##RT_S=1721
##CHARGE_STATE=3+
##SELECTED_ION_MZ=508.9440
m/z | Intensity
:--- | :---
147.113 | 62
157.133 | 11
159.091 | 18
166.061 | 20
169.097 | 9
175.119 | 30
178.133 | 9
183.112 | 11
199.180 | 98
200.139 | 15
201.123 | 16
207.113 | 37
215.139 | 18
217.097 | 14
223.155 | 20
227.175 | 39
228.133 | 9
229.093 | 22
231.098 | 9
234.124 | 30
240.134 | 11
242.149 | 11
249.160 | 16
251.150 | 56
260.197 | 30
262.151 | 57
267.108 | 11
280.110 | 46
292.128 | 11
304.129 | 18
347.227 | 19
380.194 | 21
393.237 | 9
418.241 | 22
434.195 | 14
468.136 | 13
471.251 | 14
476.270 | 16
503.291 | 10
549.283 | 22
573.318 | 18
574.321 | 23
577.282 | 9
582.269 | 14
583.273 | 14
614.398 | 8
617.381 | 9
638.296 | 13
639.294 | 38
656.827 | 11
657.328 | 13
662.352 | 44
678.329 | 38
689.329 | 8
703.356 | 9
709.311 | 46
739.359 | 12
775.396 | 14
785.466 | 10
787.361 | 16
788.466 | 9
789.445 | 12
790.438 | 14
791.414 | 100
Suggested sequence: LHELNQKWESLK (prob. 99%)
PTMs: none; Calculated mass: 1523.8096 Da; Explained intensity: 23%; Backbone bonds with an ion: 9 of 11; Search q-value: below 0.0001; Protein's organism: Bos taurus
Assigned peaks:
- y1, 147.113
- imm. W, 159.091
- a2, 223.155
- b2, 251.150
- y2, 260.197
- y3, 347.227
- b3, 380.194
- y11^3, 471.251
- y4, 476.270
- y9^2, 573.318
- y5, 662.352
- y6, 790.438
Probably co-isolated: C(+57.02)FC(+57.02)MGVSR (2+, m/z 508.71): y1 175.119, y2 262.151, y4 418.241, b3 468.136, y5 549.283, y6 709.311

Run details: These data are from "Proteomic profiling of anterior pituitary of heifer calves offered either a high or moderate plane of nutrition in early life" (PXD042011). The sample originates from Bos taurus. Conditions of this sample: material: anterior pituitary; time: 21 weeks of age. Proteolysis was carried out with trypsin. Fragment spectra were generated by HCD and measured on Q Exactive HF.